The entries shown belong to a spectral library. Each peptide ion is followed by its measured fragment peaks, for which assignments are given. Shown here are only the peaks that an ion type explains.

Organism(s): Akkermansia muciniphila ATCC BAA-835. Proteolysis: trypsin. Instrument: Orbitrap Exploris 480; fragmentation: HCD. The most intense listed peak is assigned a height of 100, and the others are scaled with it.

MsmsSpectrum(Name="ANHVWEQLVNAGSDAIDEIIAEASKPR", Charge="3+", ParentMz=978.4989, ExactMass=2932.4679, masses=np.array([110.0712,272.1714,323.1458,331.1241,394.2198,400.2673,422.2143,436.2525,487.3015,489.7415,558.3360,608.2928,631.8173,687.3781,737.3347,758.4154,761.3556,796.8776,865.3952,871.4997,928.9716,972.8294,975.4553,984.5842,1035.0455,1077.5480,1099.0844,1113.6237,1163.6011,1191.5929,1228.6533,1256.6433,1262.6360,1341.7382,1412.7715,1671.8687]), heights=np.array([11,35,70,12,14,12,68,12,21,14,40,22,19,44,24,100,12,15,40,99,20,13,10,34,11,57,11,30,15,17,84,39,18,25,12,14]), ion=["H immonium","y2","b3","AGSD internal","a4","y3","b4","y8^2+","y4","b8^2+","y5","b5","b11^2+","y6","b6","y7","b14^2+","b15^2+","b7","y8","y18^2+","parent-NH3^3+","b18^2+","y9","y20^2+","b9","y21^2+","y10","y22^2+","b10","y11","y23^2+","b11","y12","y13","y16"])
Estimated probability: 99%

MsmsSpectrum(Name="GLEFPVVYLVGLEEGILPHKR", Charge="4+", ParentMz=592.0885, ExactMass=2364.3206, masses=np.array([102.0549,120.0810,136.0758,143.1176,169.1344,171.1126,175.1195,197.1290,277.1536,296.1979,300.1560,466.2855,475.2845,530.8019,537.3255,539.8074,572.3416,596.3442,624.8570,640.3721,643.3444,650.4093,674.3915,730.9291,742.4164,763.4905,812.4681,820.5168,862.0044,905.4801,949.5624,1078.5983,1248.7061]), heights=np.array([11,20,44,57,11,36,11,16,10,16,21,8,13,14,76,22,11,20,100,10,10,44,72,26,23,9,28,41,19,23,27,17,11]), ion=["E immonium","F immonium","Y immonium","a2","PV-CO internal","b2","y1","PV internal","YL internal","PVV internal","b3","y8-H2O^2+","y8^2+","y9-H2O^2+","y4","y9^2+","PVVYL internal","y10^2+","y11^2+","y17^3+","b6","y5","y12^2+","y13^2+","b7","y6","y14^2+","y7","y15^2+","b8","y8","y9","y11"])
Estimated probability: 99%

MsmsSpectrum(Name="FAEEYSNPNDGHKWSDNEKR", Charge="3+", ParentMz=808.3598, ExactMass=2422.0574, masses=np.array([120.0807,136.0755,175.1190,191.1178,201.0871,219.1127,259.0922,303.2139,330.1293,348.1554,477.1979,546.3002,628.8104,748.3569,782.8673,783.3613,791.8715,840.3816,848.8935,883.8976,892.4109,934.4371,964.9346,965.4301,973.9409,1029.4596,1038.4656,1062.5311,1093.9874,1094.4749,1102.9907,1138.5063,1256.6157]), heights=np.array([82,12,18,61,11,61,18,15,11,26,18,21,13,20,8,11,100,8,32,13,75,28,7,14,75,14,44,13,15,22,47,19,16]), ion=["F immonium","Y immonium","y1","a2","AE internal","b2","EE internal","y2","AEE internal","b3","b4","y4","y10^2+","y6","y13-H2O^2+","y13-NH3^2+","y13^2+","y14-NH3^2+","y14^2+","y15-NH3^2+","y15^2+","y7","y16-H2O^2+","y16-NH3^2+","y16^2+","y17-H2O^2+","y17^2+","y8","y18-H2O^2+","y18-NH3^2+","y18^2+","y19^2+","y10"])
Estimated probability: 99%

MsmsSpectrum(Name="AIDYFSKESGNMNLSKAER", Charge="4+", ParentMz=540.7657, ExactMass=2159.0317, masses=np.array([104.0528,120.0806,136.0755,157.1333,175.1185,185.1283,216.1344,251.1023,279.0973,300.1552,375.1983,426.1654,503.2932,517.5914,560.2812,566.6133,590.3253,603.7975,620.9680,659.3113,668.3194,703.4093,732.3677,767.3683,775.8839,800.4246,817.4501,840.9058,849.4168,948.4949,1206.5946]), heights=np.array([14,23,15,100,12,19,9,43,17,8,16,7,12,8,7,12,45,12,10,36,16,19,15,8,25,8,20,6,18,6,6]), ion=["M immonium","F immonium","Y immonium","a2","y1","b2","SK internal","DY-CO internal","DY internal","b3","y3","DYF internal","y4","y14^3+","y10^2+","y15^3+","y5","y11^2+","y16^3+","y17^3+","y12^2+","y6","y13^2+","y14-NH3^2+","y14^2+","y7-NH3","y7","y15-NH3^2+","y15^2+","y8","y11"])
Estimated probability: 99%

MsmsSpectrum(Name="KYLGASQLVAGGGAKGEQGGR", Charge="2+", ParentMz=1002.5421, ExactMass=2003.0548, masses=np.array([417.2203,533.3109,603.2782,620.3387,731.3734,748.3978,800.4150,833.4920,856.9540,859.4412,861.4876,916.4667,938.4909,960.5488,973.4806,993.5269,994.0257,1031.5916,1044.5181,1143.5901,1256.6697,1384.7373,1471.7633,1542.7911,1599.8274]), heights=np.array([15,18,22,10,17,14,26,9,59,10,30,15,44,34,66,36,74,23,100,58,35,17,28,9,14]), ion=["y4","b5","y6","b6","y7","b7","y18^2+","a8","y19^2+","y9","b8","y10","y20^2+","b9","y11","parent-H2O^2+","parent-NH3^2+","b10","y12","y13","y14","y15","y16","y17","y18"])
Estimated probability: 90%

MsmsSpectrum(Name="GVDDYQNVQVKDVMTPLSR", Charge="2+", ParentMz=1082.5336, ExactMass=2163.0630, masses=np.array([129.1022,175.1187,387.1503,472.2874,522.2181,550.2171,573.3343,704.3763,743.9086,744.4047,775.2925,792.3163,799.4247,803.4440,807.9372,874.3591,889.4710,889.9668,891.3857,918.4713,946.9822,1004.4919,1046.5656,1074.0378,1145.6328,1256.6649,1273.6920,1361.6388,1372.7643,1486.7992]), heights=np.array([18,19,20,100,22,22,45,49,17,20,16,16,15,61,22,23,42,52,30,68,27,22,92,69,55,22,98,14,33,36]), ion=["a2","y1","b4","y4","a5","b5","y5","y6","y13^2+","y13^2+ iso1","b7-NH3","b7","y14-NH3^2+","y7","y14^2+","b8-NH3","y15^2+","y15^2+ iso1","b8","y8","y16^2+","y17^2+","y9","parent-NH3^2+","y10","y11-NH3","y11","b12","y12","y13"])
Estimated probability: 90%